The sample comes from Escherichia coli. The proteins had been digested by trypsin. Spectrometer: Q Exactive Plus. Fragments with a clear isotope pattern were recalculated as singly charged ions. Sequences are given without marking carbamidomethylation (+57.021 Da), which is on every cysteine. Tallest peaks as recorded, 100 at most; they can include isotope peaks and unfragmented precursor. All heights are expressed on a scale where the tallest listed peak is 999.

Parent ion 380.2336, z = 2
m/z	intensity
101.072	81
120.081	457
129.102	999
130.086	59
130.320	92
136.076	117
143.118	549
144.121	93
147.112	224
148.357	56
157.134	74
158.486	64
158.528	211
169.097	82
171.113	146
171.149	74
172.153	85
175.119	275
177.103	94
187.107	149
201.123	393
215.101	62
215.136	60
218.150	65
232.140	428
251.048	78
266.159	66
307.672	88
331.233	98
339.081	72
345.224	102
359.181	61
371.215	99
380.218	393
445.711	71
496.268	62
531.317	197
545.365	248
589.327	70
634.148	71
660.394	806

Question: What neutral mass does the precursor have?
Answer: From (m/z − 1.00728) × 2 we get 758.453 Da.

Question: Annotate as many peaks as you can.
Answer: y1 +K (147.112) | y2 +A (218.150) | y3 +L (331.233) | y5 +TI (545.365) | y6 +D (660.394) | b2 +VD (215.101) | y1-18 (129.102) | y1-17 (130.086) | y2-17 (201.123) | a2 (187.107)

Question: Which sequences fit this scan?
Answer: VDTILAK (0.98)

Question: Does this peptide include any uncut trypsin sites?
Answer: No missed sites.

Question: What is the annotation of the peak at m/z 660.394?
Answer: m/z 660.394 = y6; the last 6 residues (DTILAK), charge 1+.

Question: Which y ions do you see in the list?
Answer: y1, y2, y3, y5 and y6.

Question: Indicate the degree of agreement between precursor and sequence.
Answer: m/z (calc) = 380.2342; error = -1.5 ppm.